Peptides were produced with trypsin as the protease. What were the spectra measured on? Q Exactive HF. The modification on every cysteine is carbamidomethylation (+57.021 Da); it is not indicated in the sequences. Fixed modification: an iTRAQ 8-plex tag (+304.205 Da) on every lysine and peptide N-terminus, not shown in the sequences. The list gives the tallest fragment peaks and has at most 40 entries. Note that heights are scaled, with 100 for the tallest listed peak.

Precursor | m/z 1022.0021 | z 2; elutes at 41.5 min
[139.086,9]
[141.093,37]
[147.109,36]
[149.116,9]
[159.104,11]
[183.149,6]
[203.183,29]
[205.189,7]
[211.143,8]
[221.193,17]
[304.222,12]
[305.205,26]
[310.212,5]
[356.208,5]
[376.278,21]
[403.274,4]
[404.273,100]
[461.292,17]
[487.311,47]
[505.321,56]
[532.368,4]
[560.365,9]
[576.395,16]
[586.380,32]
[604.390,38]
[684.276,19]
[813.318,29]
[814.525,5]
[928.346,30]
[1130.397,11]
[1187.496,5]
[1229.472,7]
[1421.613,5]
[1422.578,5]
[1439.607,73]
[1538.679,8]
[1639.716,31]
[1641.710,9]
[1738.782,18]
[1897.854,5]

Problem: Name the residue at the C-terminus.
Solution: Y = tyrosine.

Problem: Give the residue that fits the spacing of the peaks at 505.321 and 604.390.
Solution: The match is valine (V): gap 99.069, residue mass 99.068.

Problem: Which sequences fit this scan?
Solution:
  VTVPIVSDDECRDAY (prob. 99%)

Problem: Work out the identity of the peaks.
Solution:
183.149  internal PI-CO
211.143  internal PI
310.212  internal VPI
404.273  b1
487.311  b2-H2O
505.321  b2
576.395  a3
586.380  b3-H2O
604.390  b3
684.276  y5
813.318  y6
814.525  b5
928.346  y7
1130.397  y9
1229.472  y10
1421.613  y12-H2O
1422.578  y12-NH3
1439.607  y12
1538.679  y13
1639.716  y14

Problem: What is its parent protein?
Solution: Trypsin (C7M84_012957, A0A3R7M720), residues 179 to 193 (other genes whose proteins hold it: 6).

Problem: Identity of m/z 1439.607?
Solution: The identity of the m/z 1439.607 peak is y12: the last 12 residues (PIVSDDECRDAY), charge 1+.

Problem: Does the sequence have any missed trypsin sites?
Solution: Total missed: 1 (after R12).

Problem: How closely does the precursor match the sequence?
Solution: m/z calculated: 1022.0039. Resulting error: -1.8 ppm.